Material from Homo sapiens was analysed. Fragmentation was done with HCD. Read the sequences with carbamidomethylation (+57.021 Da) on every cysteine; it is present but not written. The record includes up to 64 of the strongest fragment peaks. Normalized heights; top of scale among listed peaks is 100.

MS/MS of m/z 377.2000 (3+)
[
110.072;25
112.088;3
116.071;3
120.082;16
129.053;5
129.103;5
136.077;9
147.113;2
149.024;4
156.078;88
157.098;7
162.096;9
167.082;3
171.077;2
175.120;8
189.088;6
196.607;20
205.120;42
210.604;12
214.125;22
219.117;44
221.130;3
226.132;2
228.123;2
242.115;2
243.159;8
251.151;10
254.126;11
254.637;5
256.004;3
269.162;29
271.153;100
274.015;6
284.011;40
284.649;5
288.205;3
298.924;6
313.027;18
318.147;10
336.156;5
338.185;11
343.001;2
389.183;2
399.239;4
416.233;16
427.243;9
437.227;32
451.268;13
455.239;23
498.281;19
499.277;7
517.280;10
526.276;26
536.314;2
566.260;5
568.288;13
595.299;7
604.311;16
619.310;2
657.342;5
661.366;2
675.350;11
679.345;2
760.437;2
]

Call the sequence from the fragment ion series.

Given a precursor m/z of 377.2000 and a charge of 3+, the neutral mass equals 1128.578 Da.

Beginning at water plus a proton (19.018), read the y ions from the C-terminus:
y1 156.078: +137.060 = H
y2 269.162: +113.084 = L/I
y3 416.233: +147.071 = F
y4 517.280: +101.047 = T
y5 604.311: +87.031 = S
y6 675.350: +71.039 = A
From the final y ion to the full peptide (MH+): 454.24 = a stretch of undetermined residues

Reading from the N-terminal end, the b series starts at a proton (1.007):
b2 271.153: +270.146 = a gap that fits N + R (order open)
b4 455.239: +184.086 = a gap that fits P + S (order open)
b5 526.276: +71.037 = A

Sequence with mass gaps: [270.146][184.086]ASTFLH. L is written for L/I.

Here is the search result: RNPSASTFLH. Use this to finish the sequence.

RN accounts for the 270.146 gap (calc. 270.144).
PS accounts for the 184.086 gap (calc. 184.085).
The peptide's calculated mass is 1128.568 Da.

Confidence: 99%
Explained peaks: 110.07 -> imm. H, 112.09 -> imm. R-NH3, 120.08 -> imm. F, 156.08 -> y1, 171.08 -> int. ST-H2O, 189.09 -> int. ST, 219.12 -> b4-H2O(2+), 228.12 -> b4(2+), 243.16 -> a2, 251.15 -> y2-H2O, 254.13 -> b2-NH3, 254.64 -> b5-H2O(2+), 269.16 -> y2, 271.15 -> b2, 318.15 -> int. STF-H2O, 336.16 -> int. STF, 416.23 -> y3, 427.24 -> a4, 437.23 -> b4-H2O, 455.24 -> b4, 498.28 -> a5, 517.28 -> y4, 526.28 -> b5, 595.30 -> b6-H2O, 604.31 -> y5, 657.34 -> y6-H2O, 675.35 -> y6